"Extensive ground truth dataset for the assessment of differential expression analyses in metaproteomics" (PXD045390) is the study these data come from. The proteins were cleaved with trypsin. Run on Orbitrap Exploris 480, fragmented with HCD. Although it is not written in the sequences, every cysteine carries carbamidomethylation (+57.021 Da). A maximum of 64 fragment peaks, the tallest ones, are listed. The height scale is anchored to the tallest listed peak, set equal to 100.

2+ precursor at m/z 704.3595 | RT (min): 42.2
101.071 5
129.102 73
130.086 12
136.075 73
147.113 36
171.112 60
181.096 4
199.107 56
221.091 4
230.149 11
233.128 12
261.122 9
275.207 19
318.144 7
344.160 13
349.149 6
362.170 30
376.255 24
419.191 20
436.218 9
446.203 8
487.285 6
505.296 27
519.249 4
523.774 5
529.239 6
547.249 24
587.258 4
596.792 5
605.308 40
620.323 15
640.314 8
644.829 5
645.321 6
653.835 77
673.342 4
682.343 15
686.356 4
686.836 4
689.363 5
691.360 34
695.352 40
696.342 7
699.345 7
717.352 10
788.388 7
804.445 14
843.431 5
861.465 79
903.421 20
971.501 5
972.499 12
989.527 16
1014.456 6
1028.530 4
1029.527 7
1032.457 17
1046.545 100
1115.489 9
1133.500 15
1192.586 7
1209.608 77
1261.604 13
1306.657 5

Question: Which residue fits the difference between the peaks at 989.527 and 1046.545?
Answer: With a residue mass of 57.021, glycine (G) matches the gap of 57.018.

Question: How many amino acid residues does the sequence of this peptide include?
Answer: It has 13 residues.

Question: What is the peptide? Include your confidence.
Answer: TPYGQGLADETKK (confidence 99%)

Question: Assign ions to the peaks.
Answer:
101.07  imm Q
129.10  y1-H2O
130.09  y1-NH3
136.08  imm Y
147.11  y1
171.11  a2
181.10  b2-H2O
199.11  b2
221.09  internal-YG
230.15  internal-TK
233.13  internal-PY-CO
261.12  internal-PY
275.21  y2
318.14  internal-PYG
344.16  b3-H2O
349.15  internal-YGQ
362.17  b3
376.26  y3
419.19  b4
446.20  internal-PYGQ
487.29  y4-H2O
505.30  y4
523.77  y10^2
529.24  b5-H2O
547.25  b5
596.79  y11-NH3^2
605.31  y11^2
620.32  y5
644.83  y12-H2O^2
645.32  y12-NH3^2
653.84  y12^2
689.36  a7
691.36  y6
695.35  prec-H2O^2
699.35  b7-H2O
717.35  b7
788.39  b8
804.45  y7
861.47  y8
903.42  b9
972.50  y9-NH3
989.53  y9
1014.46  b10-H2O
1028.53  y10-H2O
1029.53  y10-NH3
1032.46  b10
1046.55  y10
1115.49  b11-H2O
1133.50  b11
1192.59  y11-NH3
1209.61  y11
1261.60  b12
1306.66  y12